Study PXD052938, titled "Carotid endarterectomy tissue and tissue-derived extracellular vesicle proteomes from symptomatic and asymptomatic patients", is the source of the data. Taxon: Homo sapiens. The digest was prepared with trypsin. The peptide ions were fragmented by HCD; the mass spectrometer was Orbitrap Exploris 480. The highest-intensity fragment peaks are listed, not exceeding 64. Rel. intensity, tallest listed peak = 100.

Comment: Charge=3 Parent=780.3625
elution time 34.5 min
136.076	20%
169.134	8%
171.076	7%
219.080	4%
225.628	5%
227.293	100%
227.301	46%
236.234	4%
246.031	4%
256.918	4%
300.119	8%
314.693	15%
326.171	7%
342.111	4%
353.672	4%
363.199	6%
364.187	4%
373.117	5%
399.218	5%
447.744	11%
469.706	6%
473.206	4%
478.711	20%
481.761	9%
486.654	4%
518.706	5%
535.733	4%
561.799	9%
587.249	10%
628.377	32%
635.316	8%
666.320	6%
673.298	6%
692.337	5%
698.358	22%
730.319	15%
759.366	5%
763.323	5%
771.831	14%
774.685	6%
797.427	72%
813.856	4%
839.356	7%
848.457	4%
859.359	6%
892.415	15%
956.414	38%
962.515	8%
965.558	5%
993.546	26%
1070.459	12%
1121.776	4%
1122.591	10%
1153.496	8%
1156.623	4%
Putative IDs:
* NGQRLEVPVEM(ox)NPEGYM(ox)TSR [99%]
Chemical formula: C96H155N29O35S2
Theoretical neutral mass: 2338.0682 Da
Protein match: Basal cell adhesion molecule (BCAM, P50895)
Position in protein: 188-207
Neutral mass: 2338.066 Da
Marked peaks: y(3) = 363.199 | y(5) = 673.298 | y(6) = 730.319 | y(7) = 859.359 | y(8) = 956.414 | y(8)++ = 478.711 | y(9) = 1070.459 | y(9)++ = 535.733 | y(13)++ = 771.831 | b(6) = 698.358 | b(7) = 797.427 | b(7)++ = 399.218 | b(8)++ = 447.744 | b(9) = 993.546 | b(10) = 1122.591 | b(10)++ = 561.799 | b(11)++ = 635.316 | b(12)++ = 692.337 | y(6)-CH4SO = 666.320 | y(8)-CH4SO = 892.415 | y(8)-H2O++ = 469.706 | y(10)-CH4SO = 1153.496 | y(13)-NH3++ = 763.323 | a(9) = 965.558 | precursor-NH3+++ = 774.685 | int EVP = 326.171 | int PVEM(ox) = 473.206 | int PVEM(ox)N = 587.249 | immonium Y = 136.076